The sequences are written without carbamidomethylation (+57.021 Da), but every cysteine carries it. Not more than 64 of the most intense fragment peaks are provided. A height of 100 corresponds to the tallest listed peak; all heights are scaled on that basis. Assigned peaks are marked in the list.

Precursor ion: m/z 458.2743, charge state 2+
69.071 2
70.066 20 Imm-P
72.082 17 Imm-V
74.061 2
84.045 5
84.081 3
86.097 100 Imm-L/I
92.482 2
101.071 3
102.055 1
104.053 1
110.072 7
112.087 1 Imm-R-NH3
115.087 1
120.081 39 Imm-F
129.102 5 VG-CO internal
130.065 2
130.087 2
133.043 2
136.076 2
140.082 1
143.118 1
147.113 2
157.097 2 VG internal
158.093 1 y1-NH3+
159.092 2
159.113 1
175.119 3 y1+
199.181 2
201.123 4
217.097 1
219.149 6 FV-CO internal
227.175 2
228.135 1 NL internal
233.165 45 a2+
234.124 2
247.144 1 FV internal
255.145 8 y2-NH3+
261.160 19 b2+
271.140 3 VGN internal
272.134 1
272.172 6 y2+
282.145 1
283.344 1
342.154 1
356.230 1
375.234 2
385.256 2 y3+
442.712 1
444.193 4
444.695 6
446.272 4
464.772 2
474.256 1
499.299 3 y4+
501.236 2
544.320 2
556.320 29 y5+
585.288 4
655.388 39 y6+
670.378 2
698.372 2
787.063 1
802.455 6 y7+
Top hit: IFVGNLPR
Assignment confidence: firm
Also possible: none close
Monoisotopic mass: 914.5338 Da | Error: +0.3 ppm | Backbone bonds with an ion: 7 of 7 | Protein match: RNA binding motif protein 4.3 (LOC127349524, A0A8C4ITC2) | Species: Dicentrarchus labrax | Measured neutral mass: 914.534 Da | Stretches of unproven order: none

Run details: The sample was sourced from Dicentrarchus labrax. Sample conditions: material: liver; time: 85 days of feeding. Cleaved with trypsin. The peptides were measured on Q Exactive.